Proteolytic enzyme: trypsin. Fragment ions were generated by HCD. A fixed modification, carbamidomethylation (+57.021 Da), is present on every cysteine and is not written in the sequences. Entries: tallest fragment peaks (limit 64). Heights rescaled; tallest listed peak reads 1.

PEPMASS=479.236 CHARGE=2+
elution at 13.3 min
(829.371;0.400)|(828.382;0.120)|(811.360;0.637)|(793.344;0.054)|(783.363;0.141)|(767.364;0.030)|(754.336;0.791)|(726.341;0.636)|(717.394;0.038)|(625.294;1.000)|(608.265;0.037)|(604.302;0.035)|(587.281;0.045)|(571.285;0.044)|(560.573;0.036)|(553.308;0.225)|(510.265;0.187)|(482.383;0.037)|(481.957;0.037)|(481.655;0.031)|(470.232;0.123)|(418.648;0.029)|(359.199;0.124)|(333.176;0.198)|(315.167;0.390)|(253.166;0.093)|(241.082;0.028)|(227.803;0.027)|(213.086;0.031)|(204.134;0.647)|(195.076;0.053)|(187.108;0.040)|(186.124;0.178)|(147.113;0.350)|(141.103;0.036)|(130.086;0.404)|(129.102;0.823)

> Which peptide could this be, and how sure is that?
(pyro)-QELRDEGK - 0.99

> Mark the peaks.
{"147.113": "y1", "204.134": "y2", "333.176": "y3", "604.302": "y5", "717.394": "y6", "359.199": "y6^2", "241.082": "b2", "510.265": "b4", "625.294": "b5", "754.336": "b6", "811.360": "b7", "129.102": "y1-H2O", "130.086": "y1-NH3", "186.124": "y2-H2O", "187.108": "y2-NH3", "315.167": "y3-H2O", "587.281": "y5-NH3", "608.265": "b5-NH3", "793.344": "b7-H2O", "213.086": "a2", "726.341": "a6", "783.363": "a7", "470.232": "p-H2O^2"}

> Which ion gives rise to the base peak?
That's b5 at m/z 625.294, in other words the first 5 residues (QELRD), charge 1+.

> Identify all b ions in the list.
b2, b4, b5, b6 and b7.

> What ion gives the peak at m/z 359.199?
m/z 359.199: y6^2, the last 6 residues (LRDEGK), charge 2+.